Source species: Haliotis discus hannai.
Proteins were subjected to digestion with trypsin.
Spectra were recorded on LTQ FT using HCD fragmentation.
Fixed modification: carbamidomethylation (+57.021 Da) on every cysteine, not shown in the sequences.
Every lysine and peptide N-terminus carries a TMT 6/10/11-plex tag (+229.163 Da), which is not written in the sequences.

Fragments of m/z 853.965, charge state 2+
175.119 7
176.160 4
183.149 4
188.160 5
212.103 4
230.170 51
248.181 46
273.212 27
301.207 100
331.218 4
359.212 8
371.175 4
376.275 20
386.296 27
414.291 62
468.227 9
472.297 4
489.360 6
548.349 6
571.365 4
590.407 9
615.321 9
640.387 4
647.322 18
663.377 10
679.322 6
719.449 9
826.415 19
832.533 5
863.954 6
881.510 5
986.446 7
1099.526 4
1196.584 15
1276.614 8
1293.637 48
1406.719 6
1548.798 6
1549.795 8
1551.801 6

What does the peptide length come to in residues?
Peptide length = 14 residues.

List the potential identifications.
ALPPLCPNPSAANR (99%)

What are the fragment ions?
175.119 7 y1
176.160 4 none
183.149 4 none
188.160 5 none
212.103 4 int PN
230.170 51 tag ion
248.181 46 none
273.212 27 a1
301.207 100 b1
331.218 4 none
359.212 8 none
371.175 4 int PLC
376.275 20 none
386.296 27 a2
414.291 62 b2
468.227 9 int PPLC
472.297 4 none
489.360 6 none
548.349 6 none
571.365 4 none
590.407 9 none
615.321 9 y6
640.387 4 none
647.322 18 y12++
663.377 10 none
679.322 6 int PPLCPN
719.449 9 none
826.415 19 y8
832.533 5 none
863.954 6 none
881.510 5 b6
986.446 7 y9
1099.526 4 y10
1196.584 15 y11
1276.614 8 y12-NH3
1293.637 48 y12
1406.719 6 y13
1548.798 6 none
1549.795 8 none
1551.801 6 none

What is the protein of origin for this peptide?
Hemocyanin type 1 (A0A7R6RYX0), residues 1724 to 1737.

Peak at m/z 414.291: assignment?
The ion observed at m/z 414.291 is b2. It represents the first 2 residues (AL), charge 1+.

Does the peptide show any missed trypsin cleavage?
No, none.

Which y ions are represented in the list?
y1, y6, y8, y9, y10, y11, y12 and y13.